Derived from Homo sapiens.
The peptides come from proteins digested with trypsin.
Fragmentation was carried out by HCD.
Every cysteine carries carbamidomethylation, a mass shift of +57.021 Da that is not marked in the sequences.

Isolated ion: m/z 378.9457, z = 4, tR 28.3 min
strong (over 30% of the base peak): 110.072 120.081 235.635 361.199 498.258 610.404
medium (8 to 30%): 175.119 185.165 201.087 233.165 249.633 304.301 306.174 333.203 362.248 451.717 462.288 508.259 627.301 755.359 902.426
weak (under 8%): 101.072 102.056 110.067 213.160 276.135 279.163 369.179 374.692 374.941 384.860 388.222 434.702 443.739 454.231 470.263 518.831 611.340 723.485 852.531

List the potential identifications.
RGFHLFQEHWR [confident]

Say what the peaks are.
101.072 -> immonium Q, 102.056 -> immonium E, 110.072 -> immonium H, 120.081 -> immonium F, 175.119 -> y1, 249.633 -> b4++, 276.135 -> int FQ, 306.174 -> b5++, 333.203 -> a3, 361.199 -> b3, 369.179 -> y5-H2O++, 374.692 -> precursor-NH3++++, 384.860 -> b9+++, 443.739 -> b7++, 451.717 -> y6++, 470.263 -> a4, 498.258 -> b4, 508.259 -> b8++, 611.340 -> b5, 627.301 -> y4, 755.359 -> y5, 902.426 -> y6